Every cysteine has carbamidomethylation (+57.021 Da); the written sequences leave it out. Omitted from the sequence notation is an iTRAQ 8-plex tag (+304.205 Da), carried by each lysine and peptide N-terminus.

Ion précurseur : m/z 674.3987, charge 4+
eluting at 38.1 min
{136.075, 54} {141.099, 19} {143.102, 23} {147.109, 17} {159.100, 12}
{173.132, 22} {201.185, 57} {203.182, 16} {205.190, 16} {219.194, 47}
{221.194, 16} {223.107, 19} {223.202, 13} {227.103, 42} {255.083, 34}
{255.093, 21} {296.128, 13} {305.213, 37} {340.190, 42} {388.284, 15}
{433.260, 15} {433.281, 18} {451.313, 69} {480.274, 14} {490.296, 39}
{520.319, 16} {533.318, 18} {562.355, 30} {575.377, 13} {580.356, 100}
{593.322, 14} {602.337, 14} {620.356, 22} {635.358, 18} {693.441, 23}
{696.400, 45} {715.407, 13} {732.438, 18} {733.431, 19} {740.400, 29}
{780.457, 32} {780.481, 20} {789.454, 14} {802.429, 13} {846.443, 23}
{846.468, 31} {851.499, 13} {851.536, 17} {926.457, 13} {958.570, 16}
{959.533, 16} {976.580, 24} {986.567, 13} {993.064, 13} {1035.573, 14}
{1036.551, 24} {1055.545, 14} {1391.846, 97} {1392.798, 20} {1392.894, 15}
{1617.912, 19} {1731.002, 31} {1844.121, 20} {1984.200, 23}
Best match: QGLENLKPELLASIEK
Match probability: 99%
Close rivals: n/a
Error: -16.3 ppm
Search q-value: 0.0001
Measured neutral mass: 2693.566 Da
Order not fixed by the main ion series: L3-N5, P8-E9
Peaks accounted for: 305.213: whole tag, 433.260: b1, 451.313: y1, 490.296: b2, 562.355: y2-H2O, 575.377: a3, 580.356: y2, 693.441: y3, 780.481: y4, 846.468: b5, 851.499: y5, 959.533: b6, 993.064: b13-NH3++, 1391.846: b7, 1617.912: b9, 1731.002: b10, 1844.121: b11, 1984.200: b13-H2O

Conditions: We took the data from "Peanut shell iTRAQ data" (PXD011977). Sample source (organism): Arachis hypogaea. Sample details: run type: fraction series; material: shell; extract: high-pH reversed-phase peptide fraction; itraq channels: mixed treatment conditions. Digestion of the proteins employed trypsin. Tandem mass spectra were obtained on TripleTOF 5600.